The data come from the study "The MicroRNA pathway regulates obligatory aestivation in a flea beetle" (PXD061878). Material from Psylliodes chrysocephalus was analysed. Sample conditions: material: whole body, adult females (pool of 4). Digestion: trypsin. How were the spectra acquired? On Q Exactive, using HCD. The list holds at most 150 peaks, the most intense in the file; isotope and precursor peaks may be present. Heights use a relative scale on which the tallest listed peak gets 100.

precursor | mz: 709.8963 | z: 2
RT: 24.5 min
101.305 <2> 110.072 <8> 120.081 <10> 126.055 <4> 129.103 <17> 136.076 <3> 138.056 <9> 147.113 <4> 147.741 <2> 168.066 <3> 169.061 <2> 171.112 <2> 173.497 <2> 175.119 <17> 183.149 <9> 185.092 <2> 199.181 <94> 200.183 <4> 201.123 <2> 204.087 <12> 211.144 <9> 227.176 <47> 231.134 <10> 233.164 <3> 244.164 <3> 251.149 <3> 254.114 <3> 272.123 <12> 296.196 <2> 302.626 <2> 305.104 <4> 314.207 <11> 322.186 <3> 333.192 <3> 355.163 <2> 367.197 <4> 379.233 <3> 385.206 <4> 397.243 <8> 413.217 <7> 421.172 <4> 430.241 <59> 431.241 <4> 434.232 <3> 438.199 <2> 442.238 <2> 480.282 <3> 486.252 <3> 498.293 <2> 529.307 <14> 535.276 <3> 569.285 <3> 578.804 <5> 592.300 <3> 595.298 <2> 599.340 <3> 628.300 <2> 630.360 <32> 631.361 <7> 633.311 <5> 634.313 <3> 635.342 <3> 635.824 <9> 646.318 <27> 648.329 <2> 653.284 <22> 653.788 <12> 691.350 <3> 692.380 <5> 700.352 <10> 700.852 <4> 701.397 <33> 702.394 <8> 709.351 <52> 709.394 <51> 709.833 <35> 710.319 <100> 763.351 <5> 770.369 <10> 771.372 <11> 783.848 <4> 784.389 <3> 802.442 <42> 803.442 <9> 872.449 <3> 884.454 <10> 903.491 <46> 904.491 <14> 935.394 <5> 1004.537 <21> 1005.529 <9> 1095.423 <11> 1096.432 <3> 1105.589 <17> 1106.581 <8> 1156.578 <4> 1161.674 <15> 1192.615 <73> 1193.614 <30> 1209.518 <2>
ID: IISTTTTATVPASR (0.99)
Monoisotopic mass: 1417.7777 Da
Precursor mass error: +0.3 ppm
Intensity explained: 49%
Bond coverage: 11 of 13
From protein: Uncharacterized protein (PSYICH_LOCUS8012, A0A9P0GBJ8)
Residues: 111-124
Species: Psylliodes chrysocephalus
Measured neutral mass: 1417.778 Da
Residues the ladder does not order: A12-S13
Ions assigned: 175.119 (y1), 199.181 (a2), 200.183 (a2 iso1), 201.123 (int IS), 227.176 (b2), 296.196 (b3-H2O), 314.207 (b3), 333.192 (y3), 397.243 (b4-H2O), 413.217 (y4-NH3), 430.241 (y4), 431.241 (y4 iso1), 498.293 (b5-H2O), 529.307 (y5), 599.340 (b6-H2O), 630.360 (y6), 631.361 (y6 iso1), 701.397 (y7), 702.394 (y7 iso1), 802.442 (y8), 803.442 (y8 iso1), 903.491 (y9), 904.491 (y9 iso1), 1004.537 (y10), 1105.589 (y11), 1192.615 (y12), 1193.614 (y12 iso1)